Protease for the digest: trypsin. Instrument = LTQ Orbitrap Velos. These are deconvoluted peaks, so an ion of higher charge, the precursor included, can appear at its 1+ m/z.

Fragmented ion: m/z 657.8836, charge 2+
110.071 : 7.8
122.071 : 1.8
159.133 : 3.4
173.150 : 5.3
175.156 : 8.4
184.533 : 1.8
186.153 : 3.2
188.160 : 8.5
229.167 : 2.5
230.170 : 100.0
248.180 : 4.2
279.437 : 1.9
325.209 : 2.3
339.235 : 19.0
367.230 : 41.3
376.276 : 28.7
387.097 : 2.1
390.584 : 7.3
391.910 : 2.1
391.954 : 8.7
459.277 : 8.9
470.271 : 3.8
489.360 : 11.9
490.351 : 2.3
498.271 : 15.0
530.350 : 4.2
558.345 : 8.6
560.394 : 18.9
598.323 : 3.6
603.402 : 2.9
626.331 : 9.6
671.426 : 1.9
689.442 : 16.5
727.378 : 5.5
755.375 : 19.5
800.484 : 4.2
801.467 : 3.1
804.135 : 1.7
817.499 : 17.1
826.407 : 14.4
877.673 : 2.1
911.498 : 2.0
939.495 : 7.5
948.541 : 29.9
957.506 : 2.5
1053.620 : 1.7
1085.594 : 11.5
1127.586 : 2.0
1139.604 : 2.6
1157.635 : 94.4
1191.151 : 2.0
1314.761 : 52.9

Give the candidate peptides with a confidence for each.
[+229.1629]-HMQEALK[+229.1629] - confident

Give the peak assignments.
immonium H (110.071), whole tag (230.170), a1 (339.235), b1 (367.230), y1 (376.276), a2 (470.271), y2 (489.360), b2 (498.271), y3 (560.394), b3 (626.331), y4-H2O (671.426), y4 (689.442), a4 (727.378), b4 (755.375), y5 (817.499), b5 (826.407), a6 (911.498), b6 (939.495), y6 (948.541), p (1314.761)

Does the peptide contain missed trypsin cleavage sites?
No missed sites.

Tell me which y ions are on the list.
y1, y2, y3, y4, y5 and y6.

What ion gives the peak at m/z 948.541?
The ion y6 gives the peak at m/z 948.541; it corresponds to the last 6 residues (MQEALK), charge 1+.

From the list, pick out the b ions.
b1, b2, b3, b4, b5 and b6.